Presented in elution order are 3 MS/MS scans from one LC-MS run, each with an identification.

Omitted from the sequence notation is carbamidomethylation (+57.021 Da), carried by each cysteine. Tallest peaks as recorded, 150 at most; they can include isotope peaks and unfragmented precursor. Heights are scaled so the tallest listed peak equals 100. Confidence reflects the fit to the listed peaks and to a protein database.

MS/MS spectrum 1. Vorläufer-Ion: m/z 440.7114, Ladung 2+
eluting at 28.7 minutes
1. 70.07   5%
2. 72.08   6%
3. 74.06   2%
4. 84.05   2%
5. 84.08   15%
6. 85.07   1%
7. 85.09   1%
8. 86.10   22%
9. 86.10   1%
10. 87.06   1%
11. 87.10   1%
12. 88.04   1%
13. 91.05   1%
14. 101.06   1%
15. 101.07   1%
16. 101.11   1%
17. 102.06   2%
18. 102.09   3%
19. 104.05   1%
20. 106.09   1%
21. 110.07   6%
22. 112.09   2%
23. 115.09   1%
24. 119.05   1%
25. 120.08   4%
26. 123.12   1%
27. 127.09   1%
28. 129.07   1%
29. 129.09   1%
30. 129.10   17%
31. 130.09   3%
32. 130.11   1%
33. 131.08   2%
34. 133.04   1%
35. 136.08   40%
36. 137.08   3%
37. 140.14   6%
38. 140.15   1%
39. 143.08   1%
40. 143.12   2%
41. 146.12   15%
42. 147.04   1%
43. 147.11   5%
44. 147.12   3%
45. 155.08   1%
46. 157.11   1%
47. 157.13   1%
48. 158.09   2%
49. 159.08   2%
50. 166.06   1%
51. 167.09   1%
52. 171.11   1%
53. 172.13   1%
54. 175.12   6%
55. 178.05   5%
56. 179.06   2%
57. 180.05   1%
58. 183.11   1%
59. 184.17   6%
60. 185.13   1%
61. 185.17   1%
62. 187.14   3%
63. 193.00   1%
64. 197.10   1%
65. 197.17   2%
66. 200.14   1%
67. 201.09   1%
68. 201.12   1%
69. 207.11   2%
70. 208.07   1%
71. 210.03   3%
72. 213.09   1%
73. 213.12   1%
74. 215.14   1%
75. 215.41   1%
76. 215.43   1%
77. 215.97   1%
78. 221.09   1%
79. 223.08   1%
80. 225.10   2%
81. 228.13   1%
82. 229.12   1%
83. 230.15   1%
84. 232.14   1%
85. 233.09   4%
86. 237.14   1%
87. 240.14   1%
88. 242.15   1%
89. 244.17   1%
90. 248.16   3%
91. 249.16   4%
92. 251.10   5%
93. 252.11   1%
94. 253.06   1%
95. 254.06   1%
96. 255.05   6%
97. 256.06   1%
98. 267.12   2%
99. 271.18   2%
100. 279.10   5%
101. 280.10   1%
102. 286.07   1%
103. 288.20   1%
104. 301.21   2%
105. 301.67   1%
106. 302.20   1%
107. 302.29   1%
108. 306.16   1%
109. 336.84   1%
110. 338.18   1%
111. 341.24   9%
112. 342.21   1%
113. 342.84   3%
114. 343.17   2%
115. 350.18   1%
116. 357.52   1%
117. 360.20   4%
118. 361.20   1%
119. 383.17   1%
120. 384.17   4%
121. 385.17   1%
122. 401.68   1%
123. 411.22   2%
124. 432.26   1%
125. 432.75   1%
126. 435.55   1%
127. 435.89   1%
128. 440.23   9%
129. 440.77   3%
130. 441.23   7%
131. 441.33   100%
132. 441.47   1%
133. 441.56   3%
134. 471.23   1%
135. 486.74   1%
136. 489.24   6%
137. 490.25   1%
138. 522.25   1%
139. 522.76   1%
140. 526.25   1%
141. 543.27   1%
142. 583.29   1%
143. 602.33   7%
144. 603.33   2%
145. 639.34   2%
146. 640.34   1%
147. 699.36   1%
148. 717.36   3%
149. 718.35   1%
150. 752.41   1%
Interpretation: YDIEQGR, 99%
Protein match: Light harvesting complex protein (LHCP33, D8LKC5) | Residues whose order the peaks leave open: none
Annotation: Y immonium 136.08; L/I immonium 86.10; y5 602.33; y1 175.12; y4 489.24; b2 279.10; a2 251.10; y3 360.20; Y immonium M+1 137.08; y6 717.36; E immonium 102.06; y1-NH3 158.09; y5 M+1 603.33; R-NH3 immonium 112.09; y3-NH3 343.17; E-H2O immonium 84.05; y4 M+1 490.25; Q immonium 101.07; y2 232.14; y6 M+1 718.35; y1-H2O 157.11; L/I immonium M+1 87.10; a2 M+1 252.11; b2 M+1 280.10; y3 M+1 361.20; y4-H2O 471.23; y5²⁺ 301.67; D immonium 88.04

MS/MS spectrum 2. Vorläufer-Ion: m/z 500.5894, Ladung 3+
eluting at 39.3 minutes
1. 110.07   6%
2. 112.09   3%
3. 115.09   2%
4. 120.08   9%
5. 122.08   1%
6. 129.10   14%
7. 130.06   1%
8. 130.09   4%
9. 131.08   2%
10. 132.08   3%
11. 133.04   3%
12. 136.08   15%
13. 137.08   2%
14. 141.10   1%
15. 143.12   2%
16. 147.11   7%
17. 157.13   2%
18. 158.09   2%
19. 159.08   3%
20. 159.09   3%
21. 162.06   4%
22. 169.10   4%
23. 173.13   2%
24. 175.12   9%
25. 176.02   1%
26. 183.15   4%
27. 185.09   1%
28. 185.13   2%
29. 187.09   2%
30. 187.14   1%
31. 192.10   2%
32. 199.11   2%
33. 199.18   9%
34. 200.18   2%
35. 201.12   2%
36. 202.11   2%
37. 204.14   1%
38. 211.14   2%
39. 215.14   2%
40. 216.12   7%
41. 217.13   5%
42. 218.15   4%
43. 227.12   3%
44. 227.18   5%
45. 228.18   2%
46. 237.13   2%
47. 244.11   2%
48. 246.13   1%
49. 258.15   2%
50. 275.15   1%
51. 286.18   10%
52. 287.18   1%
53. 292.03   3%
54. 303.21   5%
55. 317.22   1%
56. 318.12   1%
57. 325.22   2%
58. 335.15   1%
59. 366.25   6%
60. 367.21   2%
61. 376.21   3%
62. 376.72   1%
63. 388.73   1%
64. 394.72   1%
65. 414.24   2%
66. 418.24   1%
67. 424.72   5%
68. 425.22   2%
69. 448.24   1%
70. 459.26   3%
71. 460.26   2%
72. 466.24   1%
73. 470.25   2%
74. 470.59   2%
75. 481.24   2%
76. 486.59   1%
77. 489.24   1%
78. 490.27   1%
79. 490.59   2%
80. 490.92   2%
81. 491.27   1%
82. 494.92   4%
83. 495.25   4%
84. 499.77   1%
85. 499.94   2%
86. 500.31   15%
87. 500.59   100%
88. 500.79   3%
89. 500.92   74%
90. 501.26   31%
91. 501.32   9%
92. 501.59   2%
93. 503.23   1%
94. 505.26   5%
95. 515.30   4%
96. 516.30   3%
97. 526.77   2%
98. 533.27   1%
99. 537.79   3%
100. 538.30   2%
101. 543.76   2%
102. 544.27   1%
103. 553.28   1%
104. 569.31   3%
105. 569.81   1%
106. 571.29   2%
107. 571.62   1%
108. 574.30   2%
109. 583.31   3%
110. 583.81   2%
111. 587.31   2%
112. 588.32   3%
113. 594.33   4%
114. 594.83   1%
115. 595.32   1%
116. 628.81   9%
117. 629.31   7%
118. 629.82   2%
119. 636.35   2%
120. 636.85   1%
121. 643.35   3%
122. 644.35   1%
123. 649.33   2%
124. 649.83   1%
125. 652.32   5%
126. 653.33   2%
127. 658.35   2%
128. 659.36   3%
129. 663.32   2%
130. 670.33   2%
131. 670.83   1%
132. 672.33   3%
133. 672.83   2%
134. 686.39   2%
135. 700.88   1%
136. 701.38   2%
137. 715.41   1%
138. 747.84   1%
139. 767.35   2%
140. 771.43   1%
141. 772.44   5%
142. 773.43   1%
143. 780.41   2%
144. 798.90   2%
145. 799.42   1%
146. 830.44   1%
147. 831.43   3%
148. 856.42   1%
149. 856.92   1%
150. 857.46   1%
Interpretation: SRGIYRDFGLCR, 99%
Protein match: Small ribosomal subunit protein uS14c (rps14, D1J7A5) | Residues whose order the peaks leave open: S1-R2, G3-I4, Y5-R6
Annotation: precursor³⁺ 500.59; precursor³⁺ M+1 500.92; precursor³⁺ M+2 501.26; Y immonium 136.08; F immonium 120.08; y1 175.12; y10²⁺ 628.81; y10²⁺ M+1 629.31; y5 652.32; b7²⁺ 424.72; y4 505.26; precursor-NH3³⁺ M+1 495.25; precursor-NH3³⁺ 494.92; b10²⁺ 583.31; b2-NH3 227.12; C(cam) immonium 133.04; R-NH3 immonium 112.09; y10²⁺ M+2 629.82; b10²⁺ M+1 583.81; y6 767.35; precursor³⁺ M+3 501.59; y1-NH3 158.09; Y immonium M+1 137.08; b4 414.24; b11²⁺ 663.32; b9²⁺ 526.77; b7²⁺ M+1 425.22; y8²⁺ 543.76; y5 M+1 653.33; b6²⁺ 367.21; b10-H2O²⁺ 574.30; y2-NH3 318.12; y8²⁺ M+1 544.27; y2 335.15; b6-H2O 715.41; b8-H2O²⁺ 489.24; b7-H2O 830.44

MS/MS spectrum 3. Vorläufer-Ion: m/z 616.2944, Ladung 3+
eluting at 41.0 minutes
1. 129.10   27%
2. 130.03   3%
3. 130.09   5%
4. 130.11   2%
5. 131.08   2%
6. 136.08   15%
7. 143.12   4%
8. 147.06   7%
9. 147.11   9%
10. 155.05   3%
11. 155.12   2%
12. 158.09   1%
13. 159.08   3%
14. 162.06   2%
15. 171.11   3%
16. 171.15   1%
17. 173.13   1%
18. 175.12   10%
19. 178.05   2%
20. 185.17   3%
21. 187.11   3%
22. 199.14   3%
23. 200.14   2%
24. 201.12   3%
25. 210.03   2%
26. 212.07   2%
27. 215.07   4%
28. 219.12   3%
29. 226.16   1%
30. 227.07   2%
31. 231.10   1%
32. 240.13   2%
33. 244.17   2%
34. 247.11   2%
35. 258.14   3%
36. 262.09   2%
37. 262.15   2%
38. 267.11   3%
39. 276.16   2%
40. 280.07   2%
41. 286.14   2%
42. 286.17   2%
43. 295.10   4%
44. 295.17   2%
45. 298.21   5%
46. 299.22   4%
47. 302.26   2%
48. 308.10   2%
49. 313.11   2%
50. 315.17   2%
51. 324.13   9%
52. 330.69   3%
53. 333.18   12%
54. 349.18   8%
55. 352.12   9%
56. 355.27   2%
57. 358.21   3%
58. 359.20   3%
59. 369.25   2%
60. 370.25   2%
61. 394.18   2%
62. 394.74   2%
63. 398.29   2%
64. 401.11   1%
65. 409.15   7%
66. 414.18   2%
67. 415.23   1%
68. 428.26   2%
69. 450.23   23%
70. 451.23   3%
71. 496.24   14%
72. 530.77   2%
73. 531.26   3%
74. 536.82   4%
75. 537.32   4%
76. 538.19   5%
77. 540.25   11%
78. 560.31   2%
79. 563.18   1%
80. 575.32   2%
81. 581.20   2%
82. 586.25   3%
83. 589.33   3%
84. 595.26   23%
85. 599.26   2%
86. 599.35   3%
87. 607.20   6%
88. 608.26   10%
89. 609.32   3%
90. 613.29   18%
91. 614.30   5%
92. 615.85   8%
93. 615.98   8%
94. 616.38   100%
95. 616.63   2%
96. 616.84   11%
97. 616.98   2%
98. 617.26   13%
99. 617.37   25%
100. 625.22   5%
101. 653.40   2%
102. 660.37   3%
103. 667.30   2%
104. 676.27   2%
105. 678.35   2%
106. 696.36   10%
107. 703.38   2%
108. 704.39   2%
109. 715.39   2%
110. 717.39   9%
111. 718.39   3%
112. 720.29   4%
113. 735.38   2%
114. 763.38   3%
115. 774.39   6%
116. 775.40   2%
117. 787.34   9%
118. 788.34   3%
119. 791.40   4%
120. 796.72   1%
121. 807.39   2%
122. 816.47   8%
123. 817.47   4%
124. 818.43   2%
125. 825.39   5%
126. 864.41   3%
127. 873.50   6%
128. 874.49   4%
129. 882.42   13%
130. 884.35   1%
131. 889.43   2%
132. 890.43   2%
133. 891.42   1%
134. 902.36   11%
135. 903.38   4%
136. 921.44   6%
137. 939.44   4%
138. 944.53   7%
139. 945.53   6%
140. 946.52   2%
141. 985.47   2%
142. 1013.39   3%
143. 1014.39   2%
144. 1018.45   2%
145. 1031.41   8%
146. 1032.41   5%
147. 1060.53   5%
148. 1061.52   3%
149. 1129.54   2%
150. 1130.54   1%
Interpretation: KLLSM[Oxidation]AGVED[Methyl]CYTSSR, 98%
Protein match: Small ribosomal subunit protein uS5 (Esi_0345_0012, D7FYI4) | Residues whose order the peaks leave open: K1-L3, S4-M5, D10-C11
Annotation: y4 450.23; y5 613.29; Y immonium 136.08; y7 902.36; y1 175.12; b7 717.39; y3 349.18; b8 816.47; y8 1031.41; y5 M+1 614.30; y8 M+1 1032.41; b8 M+1 817.47; b5 589.33; y8-H2O 1013.39; y4 M+1 451.23; b6 660.37; b6²⁺ 330.69; b7²⁺ 359.20; GVE internal 286.14; b3 355.27; y8-H2O M+1 1014.39; y2 262.15; b5-H2O²⁺ 286.17; b7-CH4SO 653.40; b5²⁺ 295.17; y7-H2O 884.35; y1-NH3 158.09
Likely interfering peptide: SAKAGLQFPVGR (2+), giving b2 159.08; b4 358.21; y4 428.26; y8 873.50; y9 944.53

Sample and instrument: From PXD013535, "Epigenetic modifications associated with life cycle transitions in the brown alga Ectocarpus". The specimen is from Ectocarpus siliculosus. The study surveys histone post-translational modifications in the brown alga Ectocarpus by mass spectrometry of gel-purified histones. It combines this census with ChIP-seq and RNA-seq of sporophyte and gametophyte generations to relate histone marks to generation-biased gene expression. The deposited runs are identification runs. Experimental condition: strain: Ec32; material: histones from isolated nuclei; extract: acid-extracted histones, SDS-PAGE gel band, protease digest. enzyme=trypsin. The peptide ions were fragmented by HCD; the mass spectrometer was Q Exactive HF-X.